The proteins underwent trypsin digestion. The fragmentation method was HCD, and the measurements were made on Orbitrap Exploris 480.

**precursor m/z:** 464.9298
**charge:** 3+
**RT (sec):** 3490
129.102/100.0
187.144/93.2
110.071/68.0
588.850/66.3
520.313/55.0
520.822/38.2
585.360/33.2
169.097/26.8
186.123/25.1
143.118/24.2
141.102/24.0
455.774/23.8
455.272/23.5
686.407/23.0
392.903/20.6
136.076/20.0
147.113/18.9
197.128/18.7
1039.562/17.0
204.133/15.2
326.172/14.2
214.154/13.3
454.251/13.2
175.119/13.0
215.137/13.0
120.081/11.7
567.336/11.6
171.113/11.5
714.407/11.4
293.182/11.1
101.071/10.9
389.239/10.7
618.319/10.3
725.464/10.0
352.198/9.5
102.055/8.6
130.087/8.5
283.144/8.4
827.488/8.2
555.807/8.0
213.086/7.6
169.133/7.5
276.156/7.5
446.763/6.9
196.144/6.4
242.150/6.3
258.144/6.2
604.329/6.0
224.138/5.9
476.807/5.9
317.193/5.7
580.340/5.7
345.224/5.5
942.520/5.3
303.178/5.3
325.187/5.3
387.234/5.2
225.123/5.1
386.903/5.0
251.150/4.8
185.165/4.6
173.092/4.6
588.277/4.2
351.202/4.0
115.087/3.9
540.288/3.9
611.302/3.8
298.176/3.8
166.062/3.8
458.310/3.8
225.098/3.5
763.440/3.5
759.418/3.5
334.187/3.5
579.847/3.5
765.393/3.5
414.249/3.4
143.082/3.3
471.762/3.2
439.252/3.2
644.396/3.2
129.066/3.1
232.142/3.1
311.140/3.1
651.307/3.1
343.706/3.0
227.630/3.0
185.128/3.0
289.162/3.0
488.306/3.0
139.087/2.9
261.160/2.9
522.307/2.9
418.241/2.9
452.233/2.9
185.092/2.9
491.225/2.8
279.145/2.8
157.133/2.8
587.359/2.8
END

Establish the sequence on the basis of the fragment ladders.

Precursor at m/z 464.9298 and 3+, hence neutral mass 1391.768 Da.

Start at 19.018 (water plus a proton) and follow the y series from the C-terminus:
y1 175.119: +156.101 = R
y3 317.193: +142.074 = a gap consistent with A + A
y4 454.251: +137.058 = H
y5 567.336: +113.085 = L/I
y6 714.407: +147.071 = F
y7 827.488: +113.081 = L/I
y8 942.520: +115.032 = D
y9 1039.562: +97.042 = P
What remains between the final y ion and the whole peptide (MH+)? 353.21 = a stretch that the mass alone does not identify

Putting the steps together: [gap 353.21]PDLFLH[gap 142.074]R. This is not a full sequence. Any L could be I.

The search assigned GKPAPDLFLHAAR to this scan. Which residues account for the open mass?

353.21: GKPA, 353.206 by calculation
142.074: AA, 142.074 by calculation
Calculated mass 1391.767 Da; observed 1391.768 Da.

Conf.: secure, 99%
Ion assignments:
110.07	immonium H
169.10	b_2-NH3
186.12	b_2
1039.56	y_9
454.25	y_4
175.12	y_1
120.08	immonium F
567.34	y_5
714.41	y_6
827.49	y_7
555.81	y_10^2
604.33	y_11^2
317.19	y_3
942.52	y_8
414.25	y_7^2
471.76	y_8^2
227.63	y_4^2
Likely also present: QLTPVLEK [z=2] - y_1 147.11, b_2 242.15, y_2 276.16, y_3 389.24, y_4 488.31, y_5 585.36, y_6 686.41